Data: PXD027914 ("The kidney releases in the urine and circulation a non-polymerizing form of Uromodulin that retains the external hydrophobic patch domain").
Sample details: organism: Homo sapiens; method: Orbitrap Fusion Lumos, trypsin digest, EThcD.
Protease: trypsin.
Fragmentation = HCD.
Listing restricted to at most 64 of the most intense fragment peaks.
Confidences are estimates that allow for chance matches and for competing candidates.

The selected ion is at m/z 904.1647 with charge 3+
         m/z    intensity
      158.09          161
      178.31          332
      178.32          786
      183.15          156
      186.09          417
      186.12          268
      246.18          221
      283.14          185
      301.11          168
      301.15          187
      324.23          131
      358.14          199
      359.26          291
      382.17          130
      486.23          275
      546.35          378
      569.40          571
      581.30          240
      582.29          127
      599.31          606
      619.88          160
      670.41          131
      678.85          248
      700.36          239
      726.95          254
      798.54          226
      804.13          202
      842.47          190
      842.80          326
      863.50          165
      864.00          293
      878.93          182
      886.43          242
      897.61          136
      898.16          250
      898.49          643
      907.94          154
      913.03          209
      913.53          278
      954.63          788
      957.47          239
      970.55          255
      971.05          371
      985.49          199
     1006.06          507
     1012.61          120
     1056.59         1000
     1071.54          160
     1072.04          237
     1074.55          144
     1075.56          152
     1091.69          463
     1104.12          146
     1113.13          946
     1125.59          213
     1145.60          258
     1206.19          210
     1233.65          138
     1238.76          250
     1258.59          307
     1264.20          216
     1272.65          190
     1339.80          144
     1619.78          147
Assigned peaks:
  246.18 y2
  359.26 y3
  569.40 y5
  798.54 y7
  897.61 y8
  954.63 y9
  1091.69 y10
  546.35 y10^2
  1238.76 y11
  619.88 y11^2
  1339.80 y12
  670.41 y12^2
  726.95 y13^2
  863.50 y16^2
  913.03 y17^2
  970.55 y18^2
  1006.06 y19^2
  1056.59 y20^2
  1113.13 y21^2
  804.13 y23^3
  842.47 y24^3
  186.09 b2
  301.11 b3
  358.14 b4
  486.23 b5
  599.31 b6
  700.36 b7
  886.43 b9
  985.49 b10
  1258.59 b13
  1619.78 b16
  878.93 b17^2
  1071.54 b21^2
  1104.12 y21-H2O^2
  581.30 b6-H2O
  582.29 b6-NH3
  158.09 a2
  898.16 prec-H2O^3
  898.49 prec-NH3^3
  186.12 int. GK
  301.15 int. DGK
  324.23 int. PIL
  842.80 y24^3 M+1
  864.00 y16^2 M+1
  913.53 y17^2 M+1
  971.05 y18^2 M+1
  1072.04 b21^2 M+1
Leading candidate: NADGKLTADVTGDLTFHGVTKPILVK (confident)
Calculated mass: 2709.4701 Da
Mass error: +0.8 ppm
Share of listed intensity explained: 79%
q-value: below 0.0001